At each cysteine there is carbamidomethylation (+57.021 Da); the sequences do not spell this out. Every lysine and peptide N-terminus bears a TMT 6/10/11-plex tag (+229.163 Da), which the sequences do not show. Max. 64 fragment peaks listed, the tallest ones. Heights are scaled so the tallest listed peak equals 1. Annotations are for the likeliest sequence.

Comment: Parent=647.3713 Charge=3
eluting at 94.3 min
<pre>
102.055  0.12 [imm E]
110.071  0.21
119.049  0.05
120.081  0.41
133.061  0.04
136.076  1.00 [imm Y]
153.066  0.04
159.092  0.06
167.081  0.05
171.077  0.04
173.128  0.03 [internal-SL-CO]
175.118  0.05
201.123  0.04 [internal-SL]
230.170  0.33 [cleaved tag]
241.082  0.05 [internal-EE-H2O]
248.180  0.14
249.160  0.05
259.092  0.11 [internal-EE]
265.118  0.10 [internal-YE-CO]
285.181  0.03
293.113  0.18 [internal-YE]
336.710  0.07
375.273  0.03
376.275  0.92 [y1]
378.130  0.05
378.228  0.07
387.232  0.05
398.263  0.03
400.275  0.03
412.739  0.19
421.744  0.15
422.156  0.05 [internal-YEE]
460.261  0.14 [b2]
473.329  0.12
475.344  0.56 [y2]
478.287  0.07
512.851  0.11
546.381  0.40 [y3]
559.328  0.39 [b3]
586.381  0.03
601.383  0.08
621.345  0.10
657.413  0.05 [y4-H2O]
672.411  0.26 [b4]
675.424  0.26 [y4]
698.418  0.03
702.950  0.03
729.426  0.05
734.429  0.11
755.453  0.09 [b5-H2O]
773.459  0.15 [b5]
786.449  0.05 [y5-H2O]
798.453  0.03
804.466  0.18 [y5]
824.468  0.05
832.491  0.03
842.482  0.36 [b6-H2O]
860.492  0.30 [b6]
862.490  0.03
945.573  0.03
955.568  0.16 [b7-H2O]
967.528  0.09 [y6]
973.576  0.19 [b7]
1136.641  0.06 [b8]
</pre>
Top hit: TEVLTSLYEEAVK
Conf.: very strong
Modified residues: only the fixed ones
Share of listed intensity explained: 71%
Backbone bonds with an ion: 11 of 12
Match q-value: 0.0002
Protein's organism: Bos taurus
Neutral mass: 1939.092 Da

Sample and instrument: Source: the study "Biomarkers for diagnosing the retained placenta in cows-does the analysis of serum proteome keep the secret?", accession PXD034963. This one is from Bos taurus. Recorded for this sample: material: serum; time: 12-24 h after calving; mixed groups: retained placenta and physiologic puerperium samples plus pooled internal standard. Peptides were generated by digestion with trypsin. These spectra were measured on Q Exactive.